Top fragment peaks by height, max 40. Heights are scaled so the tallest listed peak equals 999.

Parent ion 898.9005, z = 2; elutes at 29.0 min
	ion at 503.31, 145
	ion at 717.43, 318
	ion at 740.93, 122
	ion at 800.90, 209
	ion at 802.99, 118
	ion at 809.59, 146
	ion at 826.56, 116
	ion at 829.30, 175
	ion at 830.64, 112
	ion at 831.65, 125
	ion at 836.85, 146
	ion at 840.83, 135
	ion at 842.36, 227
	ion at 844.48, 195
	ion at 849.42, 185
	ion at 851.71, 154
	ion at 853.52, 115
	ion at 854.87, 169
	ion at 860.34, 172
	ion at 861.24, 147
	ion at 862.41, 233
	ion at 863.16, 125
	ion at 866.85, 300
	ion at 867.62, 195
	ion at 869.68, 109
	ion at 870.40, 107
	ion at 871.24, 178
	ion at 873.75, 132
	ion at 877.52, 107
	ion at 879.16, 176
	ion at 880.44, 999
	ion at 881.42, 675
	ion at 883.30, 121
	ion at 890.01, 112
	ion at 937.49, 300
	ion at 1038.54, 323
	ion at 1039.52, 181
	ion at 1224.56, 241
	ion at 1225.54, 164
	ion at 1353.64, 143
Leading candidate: EDAQEGETGYTLQEAR - 99%
PTMs: none; Molecular formula: C73H113N21O32; Calculated monoisotopic mass: 1795.7861 Da; Precursor mass error: +0.2 ppm; Share of listed intensity explained: 52%; Protein: Phage structural protein (NCTC503_02171, A0A4V6KEY6); Residues: 247-262; Taxon: Hathewaya histolytica; Observed mass: 1795.786 Da
Peak identities:
	ion at 503.31, 145 [y4]
	ion at 717.43, 318 [y6]
	ion at 740.93, 122 [?]
	ion at 800.90, 209 [?]
	ion at 802.99, 118 [?]
	ion at 809.59, 146 [?]
	ion at 826.56, 116 [?]
	ion at 829.30, 175 [?]
	ion at 830.64, 112 [?]
	ion at 831.65, 125 [?]
	ion at 836.85, 146 [?]
	ion at 840.83, 135 [?]
	ion at 842.36, 227 [b8-H2O]
	ion at 844.48, 195 [?]
	ion at 849.42, 185 [?]
	ion at 851.71, 154 [?]
	ion at 853.52, 115 [?]
	ion at 854.87, 169 [?]
	ion at 860.34, 172 [b8]
	ion at 861.24, 147 [?]
	ion at 862.41, 233 [y7-H2O]
	ion at 863.16, 125 [?]
	ion at 866.85, 300 [?]
	ion at 867.62, 195 [?]
	ion at 869.68, 109 [?]
	ion at 870.40, 107 [?]
	ion at 871.24, 178 [?]
	ion at 873.75, 132 [?]
	ion at 877.52, 107 [?]
	ion at 879.16, 176 [?]
	ion at 880.44, 999 [y7]
	ion at 881.42, 675 [y7 iso1]
	ion at 883.30, 121 [?]
	ion at 890.01, 112 [p-H2O²⁺]
	ion at 937.49, 300 [y8]
	ion at 1038.54, 323 [y9]
	ion at 1039.52, 181 [y9 iso1]
	ion at 1224.56, 241 [y11]
	ion at 1225.54, 164 [y11 iso1]
	ion at 1353.64, 143 [y12]

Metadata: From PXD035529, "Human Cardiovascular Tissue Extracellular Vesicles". Conditions of this sample: organism: Homo sapiens; material: carotid artery tissue extracellular vesicles. Digestion protease: trypsin. Fragmentation by CID; spectra measured on Orbitrap Fusion Lumos. Fragment tolerance: 0.5 m/z.